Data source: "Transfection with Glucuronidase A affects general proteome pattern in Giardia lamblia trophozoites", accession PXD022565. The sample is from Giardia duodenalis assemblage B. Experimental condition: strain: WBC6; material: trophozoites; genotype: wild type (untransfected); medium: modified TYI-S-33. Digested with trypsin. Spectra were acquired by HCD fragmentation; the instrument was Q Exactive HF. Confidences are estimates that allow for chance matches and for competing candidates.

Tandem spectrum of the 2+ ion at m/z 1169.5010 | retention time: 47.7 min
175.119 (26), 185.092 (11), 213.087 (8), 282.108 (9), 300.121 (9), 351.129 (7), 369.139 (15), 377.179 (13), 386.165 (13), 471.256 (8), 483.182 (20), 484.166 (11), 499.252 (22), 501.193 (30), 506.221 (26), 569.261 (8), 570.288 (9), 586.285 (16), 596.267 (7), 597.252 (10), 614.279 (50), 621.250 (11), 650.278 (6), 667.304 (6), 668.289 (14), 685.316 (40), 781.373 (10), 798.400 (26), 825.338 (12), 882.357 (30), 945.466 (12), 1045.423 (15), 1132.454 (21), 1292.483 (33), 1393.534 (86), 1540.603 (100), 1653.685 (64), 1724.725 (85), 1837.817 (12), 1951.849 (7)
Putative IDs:
  DPSSNIALFTC(+57.02)SYGGFDESDR - 99%
Mods: carbamidomethylation on C11 | Monoisotopic mass: 2336.9856 Da | Precursor mass error: +0.8 ppm | Share of listed intensity explained: 97% | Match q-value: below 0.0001 | Order not shown by the fragments: D1-P2, G15-F16, S19-D20
Ions assigned:
175.119	y(1)
185.092	a(2)
213.087	b(2)
282.108	b(3)-18
300.121	b(3)
369.139	b(4)-18
377.179	y(3)
386.165	internal PSSN
483.182	b(5)-18
484.166	b(5)-17
499.252	internal PSSNI
501.193	b(5)
506.221	y(4)
570.288	internal PSSNIA
586.285	a(6)
596.267	b(6)-18
597.252	b(6)-17
614.279	b(6)
621.250	y(5)
667.304	b(7)-18
668.289	b(7)-17
685.316	b(7)
781.373	b(8)-17
798.400	b(8)
825.338	y(7)
882.357	y(8)
945.466	b(9)
1045.423	y(9)
1132.454	y(10)
1292.483	y(11)
1393.534	y(12)
1540.603	y(13)
1653.685	y(14)
1724.725	y(15)
1837.817	y(16)
1951.849	y(17)